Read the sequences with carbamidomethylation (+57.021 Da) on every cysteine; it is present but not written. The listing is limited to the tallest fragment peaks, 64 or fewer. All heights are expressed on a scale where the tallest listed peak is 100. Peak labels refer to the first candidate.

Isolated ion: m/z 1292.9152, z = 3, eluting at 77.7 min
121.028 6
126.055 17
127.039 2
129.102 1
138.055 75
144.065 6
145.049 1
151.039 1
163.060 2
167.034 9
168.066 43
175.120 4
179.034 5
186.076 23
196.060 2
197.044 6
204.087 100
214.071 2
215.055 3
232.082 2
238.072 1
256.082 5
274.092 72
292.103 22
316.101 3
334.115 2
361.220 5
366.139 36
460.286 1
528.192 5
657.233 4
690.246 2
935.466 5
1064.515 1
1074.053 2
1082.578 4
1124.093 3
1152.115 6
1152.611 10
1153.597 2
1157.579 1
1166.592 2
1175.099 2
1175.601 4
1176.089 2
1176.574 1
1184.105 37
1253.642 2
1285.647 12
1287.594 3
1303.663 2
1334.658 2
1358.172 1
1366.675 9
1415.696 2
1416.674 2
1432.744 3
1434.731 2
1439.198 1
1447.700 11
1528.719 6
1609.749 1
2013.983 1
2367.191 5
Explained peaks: HexNAc fragment oxonium 138.055, HexNAc fragment oxonium 144.065, HexNAc-2H2O oxonium 168.066, y1 175.120, HexNAc-H2O oxonium 186.076, HexNAc oxonium 204.087, NeuAc-H2O oxonium 274.092, NeuAc oxonium 292.103, y3 361.220, HexHexNAc oxonium 366.139, y4 460.286, Hex2HexNAc oxonium 528.192, HexHexNAcNeuAc oxonium 657.233, b8 935.466, Y0++ 1082.578, Y1++ 1184.105, b12-H2O 1285.647, b12 1303.663, Y3++ 1366.675, Y4++ 1447.700, Y5++ 1528.719, Y1 2367.191
Peptide call: KTLSWTM(ox)APSALGVMN(HexNAc3Hex5NeuAc1)VSVR picked at isotope +2
Reliability: very likely, 90%
Elemental formula: C159H264N30O76S2
Intensity explained: 79%
Bonds covered: 5 of 19
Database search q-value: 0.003
Measured neutral mass: 3875.724 Da (M+2 peak)

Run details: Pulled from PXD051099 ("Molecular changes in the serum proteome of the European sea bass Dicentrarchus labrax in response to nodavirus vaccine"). Organism of origin: Dicentrarchus labrax. Conditions of this sample: material: blood serum. The peptides result from digestion with trypsin. Instrument = Orbitrap Exploris 480.